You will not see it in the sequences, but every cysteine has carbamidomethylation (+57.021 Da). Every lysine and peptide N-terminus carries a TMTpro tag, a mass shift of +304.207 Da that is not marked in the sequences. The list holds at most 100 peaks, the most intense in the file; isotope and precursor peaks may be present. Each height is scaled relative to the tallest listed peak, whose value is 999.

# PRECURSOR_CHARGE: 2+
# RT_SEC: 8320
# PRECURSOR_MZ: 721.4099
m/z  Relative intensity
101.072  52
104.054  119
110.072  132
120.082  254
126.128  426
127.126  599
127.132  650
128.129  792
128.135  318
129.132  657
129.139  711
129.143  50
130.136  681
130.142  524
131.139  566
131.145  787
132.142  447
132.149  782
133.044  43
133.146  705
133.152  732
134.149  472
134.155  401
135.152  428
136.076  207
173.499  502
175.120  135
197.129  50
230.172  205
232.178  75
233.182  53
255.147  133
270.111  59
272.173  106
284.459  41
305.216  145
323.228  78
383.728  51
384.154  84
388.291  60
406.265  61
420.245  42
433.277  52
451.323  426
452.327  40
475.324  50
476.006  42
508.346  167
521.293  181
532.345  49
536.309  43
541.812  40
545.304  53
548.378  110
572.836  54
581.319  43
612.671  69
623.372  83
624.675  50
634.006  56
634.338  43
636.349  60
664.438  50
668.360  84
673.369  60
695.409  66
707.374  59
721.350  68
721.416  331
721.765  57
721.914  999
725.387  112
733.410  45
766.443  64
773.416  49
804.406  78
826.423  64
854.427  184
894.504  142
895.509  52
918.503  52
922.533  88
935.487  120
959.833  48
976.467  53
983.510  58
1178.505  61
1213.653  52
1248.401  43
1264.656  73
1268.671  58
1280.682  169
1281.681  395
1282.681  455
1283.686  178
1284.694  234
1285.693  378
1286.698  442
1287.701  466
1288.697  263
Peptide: GLGYAQYLPR
Probability correct: 0.90
PTMs: only the fixed ones | Calculated mass: 1440.8050 Da | Explained intensity: 57% | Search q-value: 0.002 | Neutral mass: 1440.805 Da
Assignments:
mz,ion
128.129,reporter ion
131.145,reporter ion
132.149,reporter ion
133.152,reporter ion
129.139,reporter ion
133.146,reporter ion
130.136,reporter ion
129.132,reporter ion
127.132,reporter ion
127.126,reporter ion
131.139,reporter ion
130.142,reporter ion
134.149,reporter ion
132.142,reporter ion
135.152,reporter ion
126.128,reporter ion
134.155,reporter ion
721.416,p 2+
128.135,reporter ion
136.076,immonium Y
305.216,tag ion
894.504,b6
175.120,y1
255.147,y2-NH3
272.173,y2
695.409,b4
766.443,b5
101.072,immonium Q
895.509,b6 iso1
475.324,b2
129.143,reporter ion
532.345,b3

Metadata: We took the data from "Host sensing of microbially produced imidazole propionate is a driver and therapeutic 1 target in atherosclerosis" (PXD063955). Material from Mus musculus was analysed. The peptides result from digestion with trypsin. Spectra from Orbitrap Fusion, fragmentation method HCD.